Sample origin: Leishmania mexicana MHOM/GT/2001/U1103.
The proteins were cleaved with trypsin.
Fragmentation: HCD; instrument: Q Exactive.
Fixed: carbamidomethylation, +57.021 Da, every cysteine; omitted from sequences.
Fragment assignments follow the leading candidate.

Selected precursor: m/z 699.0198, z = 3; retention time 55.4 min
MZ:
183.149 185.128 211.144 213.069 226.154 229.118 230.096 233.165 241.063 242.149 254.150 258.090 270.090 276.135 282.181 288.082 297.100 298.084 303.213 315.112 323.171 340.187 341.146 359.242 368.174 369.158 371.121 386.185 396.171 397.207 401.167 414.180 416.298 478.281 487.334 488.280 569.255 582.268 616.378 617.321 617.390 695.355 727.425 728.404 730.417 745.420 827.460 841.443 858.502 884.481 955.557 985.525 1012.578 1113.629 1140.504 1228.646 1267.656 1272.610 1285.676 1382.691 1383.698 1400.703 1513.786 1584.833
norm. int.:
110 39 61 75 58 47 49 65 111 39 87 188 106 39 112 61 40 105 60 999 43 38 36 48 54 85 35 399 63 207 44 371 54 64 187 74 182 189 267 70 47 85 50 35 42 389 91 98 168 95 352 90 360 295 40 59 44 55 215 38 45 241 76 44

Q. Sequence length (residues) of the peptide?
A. A total of 20 residues.

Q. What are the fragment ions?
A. 183.149 PL-CO internal, 185.128 AI internal, 211.144 PL internal, 229.118 ID internal, 230.096 a2, 254.150 PGV internal, 258.090 b2, 282.181 PAI internal, 288.082 DGD internal, 297.100 b3-H2O, 303.213 y2, 315.112 b3, 340.187 PLE internal, 386.185 a4, 396.171 b4-H2O, 397.207 PAID internal, 401.167 IDGD internal, 414.180 b4, 416.298 y3, 478.281 y8^2, 487.334 y4, 569.255 PAIDGD internal, 582.268 b6, 616.378 y5, 695.355 b7, 745.420 y6, 841.443 y16^2, 858.502 y7, 955.557 y8, 1012.578 y9, 1113.629 y10, 1140.504 b12, 1228.646 y11, 1267.656 y12-H2O, 1285.676 y12, 1382.691 y13-H2O, 1383.698 y13-H2O M+1, 1400.703 y13, 1513.786 y14, 1584.833 y15

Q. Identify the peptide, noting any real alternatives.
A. CPGVPAIDGDTGPLEEALRK 0.99

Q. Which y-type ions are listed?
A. y2, y3, y4, y5, y6, y7, y8, y9, y10, y11, y12, y13, y14, y15 and y16.

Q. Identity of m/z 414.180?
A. mz=414.180; ion=b4; description=the first 4 residues (CPGV), charge 1+